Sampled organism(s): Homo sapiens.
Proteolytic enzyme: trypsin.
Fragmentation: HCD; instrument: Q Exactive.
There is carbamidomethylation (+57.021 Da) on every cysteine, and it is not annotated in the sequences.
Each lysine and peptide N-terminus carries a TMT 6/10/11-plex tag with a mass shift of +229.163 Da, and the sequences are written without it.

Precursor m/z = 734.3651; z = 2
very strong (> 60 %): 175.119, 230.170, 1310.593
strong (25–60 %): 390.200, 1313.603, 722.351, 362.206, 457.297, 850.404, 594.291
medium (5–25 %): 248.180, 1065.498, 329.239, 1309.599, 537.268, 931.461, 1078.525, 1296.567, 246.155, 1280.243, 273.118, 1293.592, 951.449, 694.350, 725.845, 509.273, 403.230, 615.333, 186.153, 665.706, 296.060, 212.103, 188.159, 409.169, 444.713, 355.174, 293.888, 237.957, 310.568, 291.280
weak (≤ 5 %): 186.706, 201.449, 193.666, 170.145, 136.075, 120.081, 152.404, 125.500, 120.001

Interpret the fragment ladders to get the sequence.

The precursor has m/z 734.3651 and charge 2+, which gives a neutral mass of 1466.716 Da.

y ions: C-terminus first, starting mass water plus a proton (19.018):
y1 175.119: +156.101 = R
y3 403.230: +228.111 = a mass that would fit D + L/I, or E + V, or M + P
y(n) 931.461: +528.231 = an unread stretch
y(n) 1078.525: +147.064 = F
Interval from the last y ion to the full peptide (MH+): 389.20 = C(+57.02) with the terminal +229.16

b series read N-terminus first; origin at a proton (1.007):
b1 390.200: +389.193 = C(+57.02) with the terminal +229.16
b2 537.268: +147.068 = F
b3 594.291: +57.023 = G
b4 722.351: +128.060 = Q
b5 850.404: +128.053 = Q
b6 951.449: +101.045 = T
b7 1065.498: +114.049 = N
From the last b ion up to MH+ less water: 384.21 = an unread stretch

Putting the steps together: CFGQQTN(228.111 Da)R. This is not a full sequence.

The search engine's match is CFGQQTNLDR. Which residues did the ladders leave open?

LD weighs 228.111, for the gap of 228.111.
The peptide's calculated mass is 1466.714 Da.

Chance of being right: 99%
Peak annotations: imm. F = 120.081, y1 = 175.119, cleaved tag = 230.170, y2-17 = 273.118, a1 = 362.206, b1 = 390.200, y3 = 403.230, a2 = 509.273, b2 = 537.268, b3 = 594.291, a4 = 694.350, b4 = 722.351, precursor-17^2 = 725.845, b5 = 850.404, y8 = 931.461, b6 = 951.449, b7 = 1065.498, y9 = 1078.525